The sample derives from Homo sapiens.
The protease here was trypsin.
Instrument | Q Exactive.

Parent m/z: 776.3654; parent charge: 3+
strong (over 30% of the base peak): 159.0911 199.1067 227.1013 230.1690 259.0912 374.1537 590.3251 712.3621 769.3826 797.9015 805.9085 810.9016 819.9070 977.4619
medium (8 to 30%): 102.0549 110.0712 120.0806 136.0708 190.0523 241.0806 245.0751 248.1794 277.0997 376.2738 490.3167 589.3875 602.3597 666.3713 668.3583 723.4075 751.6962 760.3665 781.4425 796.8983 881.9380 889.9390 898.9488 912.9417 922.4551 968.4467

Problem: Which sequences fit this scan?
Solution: [TMT6plex]-WK[TMT6plex]GFSDEDNTWEPEE
Posterior probability: 0.99

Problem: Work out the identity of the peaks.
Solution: imm E at 102.0549 | imm F at 120.0806 | imm W at 159.0911 | internal EP-CO at 199.1067 | internal EP at 227.1013 | whole tag at 230.1690 | internal DE at 245.0751 | y_2-H2O at 259.0912 | y_2 at 277.0997 | y_3 at 374.1537 | b_6++ at 590.3251 | b_8++ at 712.3621 | b_9-H2O++ at 760.3665 | b_9++ at 769.3826 | b_10-H2O++ at 810.9016 | b_10++ at 819.9070 | b_11++ at 912.9417 | b_12-H2O++ at 968.4467 | b_12++ at 977.4619